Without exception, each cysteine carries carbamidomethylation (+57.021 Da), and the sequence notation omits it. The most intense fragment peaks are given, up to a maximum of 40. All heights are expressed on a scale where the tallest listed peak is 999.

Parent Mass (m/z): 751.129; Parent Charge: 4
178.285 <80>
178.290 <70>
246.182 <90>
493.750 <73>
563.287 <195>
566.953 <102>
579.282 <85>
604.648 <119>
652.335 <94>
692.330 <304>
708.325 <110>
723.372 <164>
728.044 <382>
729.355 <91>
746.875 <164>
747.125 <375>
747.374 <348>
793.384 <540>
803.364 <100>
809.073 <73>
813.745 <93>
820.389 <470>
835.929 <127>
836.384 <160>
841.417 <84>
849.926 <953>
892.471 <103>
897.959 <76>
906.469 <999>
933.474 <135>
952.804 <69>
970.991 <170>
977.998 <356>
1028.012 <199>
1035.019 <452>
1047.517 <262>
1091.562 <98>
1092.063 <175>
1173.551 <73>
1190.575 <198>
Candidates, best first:
* RAVIESENSAERDQLLE[+14.0157]NLQEGMEVK, low
Fragment annotation: 246.182 y2 | 493.750 b9 2+ | 563.287 y5 | 566.953 b15 3+ | 604.648 b16 3+ | 652.335 y11 2+ | 692.330 y6 | 728.044 b19 3+ | 729.355 b13 2+ | 746.875 precursor-NH3 4+ | 747.125 precursor-NH3 4+ isotope | 747.374 precursor-NH3 4+ 2nd isotope | 793.384 b14 2+ | 803.364 y7-NH3 | 813.745 b21 3+ | 820.389 y7 | 841.417 b15-NH3 2+ | 849.926 b15 2+ | 897.959 b16-NH3 2+ | 906.469 b16 2+ | 933.474 y8 | 977.998 b17 2+ | 1035.019 b18 2+ | 1047.517 y9 | 1091.562 b19 2+ | 1092.063 b19 2+ isotope | 1190.575 y10

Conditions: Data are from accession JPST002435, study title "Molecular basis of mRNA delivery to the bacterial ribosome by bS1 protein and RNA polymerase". This sample is of Escherichia coli origin. Conditions of this sample: fraction: peptide SEC fraction 7. Protein digestion was performed with trypsin. Fragment spectra were generated by HCD and measured on Orbitrap Fusion Lumos.